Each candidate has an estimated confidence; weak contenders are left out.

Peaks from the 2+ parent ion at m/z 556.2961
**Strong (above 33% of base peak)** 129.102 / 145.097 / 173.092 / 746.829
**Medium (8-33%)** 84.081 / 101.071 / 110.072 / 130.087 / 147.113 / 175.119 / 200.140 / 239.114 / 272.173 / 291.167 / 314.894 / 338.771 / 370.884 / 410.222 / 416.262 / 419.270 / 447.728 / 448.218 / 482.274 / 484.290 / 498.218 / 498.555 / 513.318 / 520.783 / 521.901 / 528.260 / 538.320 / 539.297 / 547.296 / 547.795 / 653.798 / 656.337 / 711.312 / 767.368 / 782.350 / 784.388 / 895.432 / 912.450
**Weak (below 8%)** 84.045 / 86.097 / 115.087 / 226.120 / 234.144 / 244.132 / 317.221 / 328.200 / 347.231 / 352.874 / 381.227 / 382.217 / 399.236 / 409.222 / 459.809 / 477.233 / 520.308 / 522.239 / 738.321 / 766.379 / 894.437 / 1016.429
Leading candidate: AKQQGDHSLK 99%
Calculated mass: 1110.5782 Da
Matched intensity: 41%
Protein's organism: Homo sapiens
Order not shown by the fragments: G5-D6, S8-L9
Peak identities: 129.102: y_1-H2O+ | 147.113: y_1+ | 84.081: immonium K-NH3 | 895.432: y_8-NH3+ | 200.140: b_2+ | 110.072: immonium H | 912.450: y_8+ | 101.071: immonium Q | 520.783: y_9++ | 656.337: y_6+ | 130.087: y_1-NH3+ | 448.218: y_8-NH3++ | 784.388: y_7+ | 547.795: p-H2O++ iso1 | 547.296: p-H2O++ | 484.290: y_4+ | 767.368: y_7-NH3+ | 447.728: y_8-H2O++ | 766.379: y_7-H2O+ | 328.200: b_3+ | 84.045: immonium Q-NH3 | 347.231: y_3+ | 86.097: immonium L/I | 894.437: y_8-H2O+

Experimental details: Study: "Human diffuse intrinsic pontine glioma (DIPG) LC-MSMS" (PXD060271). The sample under study is from Homo sapiens. Whole cell lysates pulled down with anti-Flag affinity gel; eluates run on SDS-PAGE, Coomassie-stained, all bands excised and in-gel digested; LC-MS/MS on Q Exactive HF; proteins searched against human UniProt at 1% FDR. Proteins were digested with trypsin. The spectra come from Q Exactive HF, and fragmentation was by HCD.